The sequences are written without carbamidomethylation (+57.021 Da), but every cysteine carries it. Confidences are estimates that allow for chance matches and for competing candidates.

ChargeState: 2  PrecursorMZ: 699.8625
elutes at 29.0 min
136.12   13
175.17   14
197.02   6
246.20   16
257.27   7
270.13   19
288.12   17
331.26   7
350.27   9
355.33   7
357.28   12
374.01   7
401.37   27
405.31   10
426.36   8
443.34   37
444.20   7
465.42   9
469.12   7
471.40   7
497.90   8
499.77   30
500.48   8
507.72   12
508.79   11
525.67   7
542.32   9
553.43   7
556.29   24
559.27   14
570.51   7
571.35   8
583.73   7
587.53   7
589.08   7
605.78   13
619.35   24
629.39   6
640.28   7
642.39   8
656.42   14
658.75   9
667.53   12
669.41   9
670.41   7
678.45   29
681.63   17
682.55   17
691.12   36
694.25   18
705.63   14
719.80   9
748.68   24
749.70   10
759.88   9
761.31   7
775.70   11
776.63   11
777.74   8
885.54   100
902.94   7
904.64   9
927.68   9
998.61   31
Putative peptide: STVLIHEGQVCR (confidence 0.99)
Chemical formula: C58H99N19O19S; Share of listed intensity explained: 43%; Observed mass: 1397.710 Da; Order not shown by the fragments: T2-V3, G8-C11
Peak assignments:
175.17  y1
270.13  b3-H2O
288.12  b3
401.37  b4
443.34  y7²⁺
499.77  y8²⁺
619.35  y5
656.42  y11²⁺
691.12  prec-H2O²⁺
748.68  y6
749.70  y6 13C
885.54  y7
998.61  y8

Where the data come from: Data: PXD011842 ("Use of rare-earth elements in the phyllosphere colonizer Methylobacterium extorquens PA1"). Sample origin: Methylorubrum extorquens PA1. Experimental condition: strain: PA1; material: bacterial cells. Cleaved with trypsin. Instrument used: Orbitrap Fusion. Fragmentation used: HCD. The fragment scans are low resolution (about ±0.5 m/z).